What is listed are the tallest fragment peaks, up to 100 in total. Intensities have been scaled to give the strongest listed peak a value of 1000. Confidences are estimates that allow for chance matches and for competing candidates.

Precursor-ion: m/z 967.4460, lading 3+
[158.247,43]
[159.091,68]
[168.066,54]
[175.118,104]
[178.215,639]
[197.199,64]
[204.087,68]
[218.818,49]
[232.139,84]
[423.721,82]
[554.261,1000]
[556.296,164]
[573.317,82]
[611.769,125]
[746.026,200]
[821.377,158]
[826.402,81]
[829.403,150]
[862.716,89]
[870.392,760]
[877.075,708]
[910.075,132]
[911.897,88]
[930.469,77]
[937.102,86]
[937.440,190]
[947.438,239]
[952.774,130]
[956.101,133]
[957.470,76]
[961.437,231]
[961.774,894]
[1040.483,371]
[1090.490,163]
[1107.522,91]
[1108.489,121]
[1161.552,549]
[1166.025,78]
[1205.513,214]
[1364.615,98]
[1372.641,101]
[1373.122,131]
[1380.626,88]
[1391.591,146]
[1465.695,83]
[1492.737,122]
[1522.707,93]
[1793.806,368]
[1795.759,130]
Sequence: VGDTYERPKDSMIWDC[+57.0215]TC[+57.0215]IGAGRGR
Assignment confidence: very likely, 90%
Other contenders: none found
Calculated mass: 2899.3164 Da | Mass error: -0.1 ppm | Protein: Fibronectin (FN1, G7N8U7) | Residues the ladder does not order: V1-G2, T4-R7, P8-D10, S11-I13, C16-T17, C18-I19, G20-R23
Peaks accounted for: imm. W 159.091, y_1 175.118, y_2 232.139, y_8^2 423.721, y_10^2 554.261, y_6-NH3 556.296, y_6 573.317, y_11^2 611.769, b_7 821.377, y_8-NH3 829.403, y_15^2 870.392, y_22^3 877.075, y_9-NH3 930.469, precursor-H2O^3 961.437, precursor-NH3^3 961.774, y_18^2 1040.483, y_10-NH3 1090.490, y_10 1107.522, b_10 1161.552, y_11-NH3 1205.513, y_23^2 1372.641, y_12-NH3 1391.591, b_13 1492.737, b_15 1793.806

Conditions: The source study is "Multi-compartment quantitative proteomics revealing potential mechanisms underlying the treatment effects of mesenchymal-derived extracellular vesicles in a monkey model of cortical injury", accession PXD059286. Source organism: Macaca mulatta. Proteins were subjected to digestion with trypsin. Spectra from Orbitrap Fusion Lumos, fragmentation method HCD.